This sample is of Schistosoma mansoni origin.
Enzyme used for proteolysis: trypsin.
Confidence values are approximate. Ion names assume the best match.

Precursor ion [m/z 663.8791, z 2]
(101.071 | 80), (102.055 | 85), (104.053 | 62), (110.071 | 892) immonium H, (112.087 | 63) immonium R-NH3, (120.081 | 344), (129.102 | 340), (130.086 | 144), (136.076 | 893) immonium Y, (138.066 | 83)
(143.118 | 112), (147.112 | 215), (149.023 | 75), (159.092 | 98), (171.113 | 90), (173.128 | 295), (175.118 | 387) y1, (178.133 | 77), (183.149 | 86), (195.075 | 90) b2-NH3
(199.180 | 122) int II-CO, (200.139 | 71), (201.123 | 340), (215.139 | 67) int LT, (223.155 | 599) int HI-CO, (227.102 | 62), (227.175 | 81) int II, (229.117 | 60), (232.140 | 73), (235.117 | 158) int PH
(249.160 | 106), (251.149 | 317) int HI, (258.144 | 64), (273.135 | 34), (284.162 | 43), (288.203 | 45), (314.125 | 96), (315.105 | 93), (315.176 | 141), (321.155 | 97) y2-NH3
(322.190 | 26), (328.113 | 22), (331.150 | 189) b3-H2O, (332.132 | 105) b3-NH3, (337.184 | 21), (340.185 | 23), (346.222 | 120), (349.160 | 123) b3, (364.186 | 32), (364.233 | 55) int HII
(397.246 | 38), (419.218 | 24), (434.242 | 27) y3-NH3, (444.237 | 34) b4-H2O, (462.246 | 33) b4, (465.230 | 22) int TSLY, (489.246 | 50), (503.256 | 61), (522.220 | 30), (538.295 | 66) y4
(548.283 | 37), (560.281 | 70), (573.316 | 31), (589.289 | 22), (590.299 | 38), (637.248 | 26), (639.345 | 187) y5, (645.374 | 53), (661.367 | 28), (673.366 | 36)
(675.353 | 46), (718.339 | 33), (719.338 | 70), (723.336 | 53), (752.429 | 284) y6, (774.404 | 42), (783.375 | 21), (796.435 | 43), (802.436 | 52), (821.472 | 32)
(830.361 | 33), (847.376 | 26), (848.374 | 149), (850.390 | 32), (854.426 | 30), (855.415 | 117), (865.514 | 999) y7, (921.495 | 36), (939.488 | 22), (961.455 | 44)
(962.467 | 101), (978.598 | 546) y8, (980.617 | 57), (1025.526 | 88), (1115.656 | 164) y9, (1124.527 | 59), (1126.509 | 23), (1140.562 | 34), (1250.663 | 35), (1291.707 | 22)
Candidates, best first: {"NPHIILTSLYR": 0.99}
Mods: none; Calculated monoisotopic mass: 1325.7456 Da; Share of listed intensity explained: 55%; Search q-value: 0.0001; Taxon: Schistosoma mansoni; Residues whose order the peaks leave open: N1-P2, S8-Y10
Likely co-fragmented peptide: SLYIEEEVEGR, 2+, precursor 662.32. Ions: b2 201.123, y2 232.140, b3 364.186, y5 589.289, y6 718.339, y7 847.376